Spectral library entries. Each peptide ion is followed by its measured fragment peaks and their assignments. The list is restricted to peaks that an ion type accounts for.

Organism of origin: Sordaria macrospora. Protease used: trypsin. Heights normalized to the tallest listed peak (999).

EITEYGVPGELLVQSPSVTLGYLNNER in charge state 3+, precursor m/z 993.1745
* 215.139=84 [a2]
* 228.134=66 [int. VQ]
* 231.098=62 [int. TE]
* 243.134=60 [b2]
* 284.124=144 [int. PGE]
* 326.171=62 [b3-H2O]
* 394.158=27 [int. TEY]
* 397.207=153 [int. PGEL]
* 418.208=25 [y3]
* 449.202=59 [int. EYGV]
* 455.215=69 [b4-H2O]
* 473.224=62 [b4]
* 510.291=150 [int. PGELL]
* 532.246=166 [y4]
* 609.364=167 [int. PGELLV]
* 618.279=38 [b5-H2O]
* 636.284=35 [b5]
* 645.330=145 [y5]
* 675.297=65 [b6-H2O]
* 693.306=61 [b6]
* 774.367=107 [b7-H2O]
* 792.371=241 [b7]
* 808.391=164 [y6]
* 865.415=682 [y7]
* 978.499=233 [y8]
* 1075.497=45 [b10]
* 1079.548=504 [y9]
* 1178.607=85 [y10]
* 1188.562=70 [b11]
* 1265.653=65 [y11]
* 1301.653=29 [b12]
* 1345.677=25 [y12-NH3]
* 1362.695=999 [y12]
* 1449.732=257 [y13]
* 1559.767=58 [y14-H2O]
* 1560.760=66 [y14-NH3]
* 1577.807=191 [y14]
* 1676.853=117 [y15]
Reliability: secure

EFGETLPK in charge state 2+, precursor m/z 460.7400
* 84.045=54 [immonium E-H2O]
* 84.081=54 [immonium K-NH3]
* 86.097=105 [immonium L/I]
* 101.108=14 [immonium K]
* 102.055=139 [a1]
* 120.081=290 [immonium F]
* 129.103=89 [y1-H2O]
* 130.085=37 [y1-NH3]
* 147.112=119 [y1]
* 159.076=70 [int. GE-CO]
* 187.071=257 [int. GE]
* 187.145=13 [int. TL-CO]
* 215.139=11 [int. TL]
* 226.155=145 [y2-H2O]
* 244.165=999 [y2]
* 249.123=270 [a2]
* 259.107=205 [b2-H2O]
* 270.108=136 [int. GET-H2O]
* 277.118=11 [b2]
* 288.117=112 [int. GET]
* 313.679=42 [y6-H2O 2+]
* 316.127=15 [b3-H2O]
* 357.249=98 [y3]
* 396.219=11 [y7 2+]
* 401.203=11 [int. GETL]
* 445.172=23 [b4-H2O]
* 458.297=244 [y4]
* 546.218=73 [b5-H2O]
* 569.330=34 [y5-H2O]
* 587.341=52 [y5]
* 626.352=72 [y6-H2O]
* 644.360=433 [y6]
Reliability: secure

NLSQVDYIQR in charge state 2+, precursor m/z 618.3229
* 86.095=139 [immonium L/I]
* 87.055=16 [a1]
* 88.040=53 [immonium D]
* 101.071=26 [immonium Q]
* 158.092=11 [y1-NH3]
* 175.119=90 [y1]
* 198.087=14 [int. SQ-H2O]
* 200.139=889 [a2]
* 211.108=82 [b2-NH3]
* 216.097=101 [int. SQ]
* 228.134=361 [b2]
* 286.150=17 [y2-NH3]
* 297.155=53 [b3-H2O]
* 298.137=16 [b3-NH3]
* 303.177=62 [y2]
* 315.165=60 [b3]
* 339.166=21 [y5-NH3 2+]
* 399.232=20 [y3-NH3]
* 416.260=58 [y3]
* 425.211=35 [b4-H2O]
* 452.237=19 [y7-H2O 2+]
* 579.325=286 [y4]
* 694.352=425 [y5]
* 793.417=393 [y6]
* 903.466=32 [y7-H2O]
* 904.447=69 [y7-NH3]
* 921.479=238 [y7]
* 990.493=26 [y8-H2O]
* 991.484=34 [y8-NH3]
* 1008.515=999 [y8]
Reliability: secure

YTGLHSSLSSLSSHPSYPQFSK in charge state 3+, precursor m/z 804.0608
* 171.113=79 [int. GL]
* 225.098=49 [int. HS]
* 226.118=55 [int. PQ]
* 234.145=123 [y2]
* 235.108=32 [int. FS]
* 237.124=73 [a2]
* 265.119=32 [b2]
* 304.129=121 [b3-H2O]
* 322.139=65 [b3]
* 381.212=98 [y3]
* 544.288=58 [a5]
* 572.278=137 [b5]
* 606.325=414 [y5]
* 659.312=36 [b6]
* 769.380=53 [y6]
* 798.392=67 [precursor-NH3 3+]
* 856.405=72 [y7]
* 911.442=39 [y17-NH3 2+]
* 953.471=999 [y8]
* 988.464=35 [y18 2+]
* 1080.512=30 [b20-NH3 2+]
* 1215.596=36 [b12-H2O]
* 1233.602=59 [b12]
* 1302.623=133 [b13-H2O]
* 1320.625=38 [b13]
* 1439.678=79 [b14-H2O]
* 1551.738=32 [y14]
Reliability: secure

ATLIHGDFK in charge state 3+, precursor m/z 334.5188
* 74.060=90 [y1 2+]
* 84.081=444 [immonium K-NH3]
* 86.097=999 [immonium L/I]
* 101.107=25 [immonium K]
* 110.071=249 [immonium H]
* 120.080=116 [immonium F]
* 129.102=458 [y1-H2O]
* 130.086=136 [y1-NH3]
* 145.097=237 [a2]
* 147.113=283 [y1]
* 173.092=88 [b2]
* 187.144=403 [int. TL-CO]
* 195.088=33 [int. HG]
* 197.128=40 [int. TL-H2O]
* 215.139=176 [int. TL]
* 251.148=60 [int. IH]
* 276.169=35 [y2-H2O]
* 294.181=539 [y2]
* 302.147=103 [y5 2+]
* 308.168=20 [int. IHG]
* 310.113=404 [int. HGD]
* 358.689=29 [y6 2+]
* 364.233=24 [int. LIH]
* 409.203=39 [y3]
* 423.198=126 [int. IHGD]
* 457.182=93 [int. HGDF]
* 466.227=189 [y4]
* 585.275=39 [y5-H2O]
* 603.287=412 [y5]
* 716.373=150 [y6]
Reliability: secure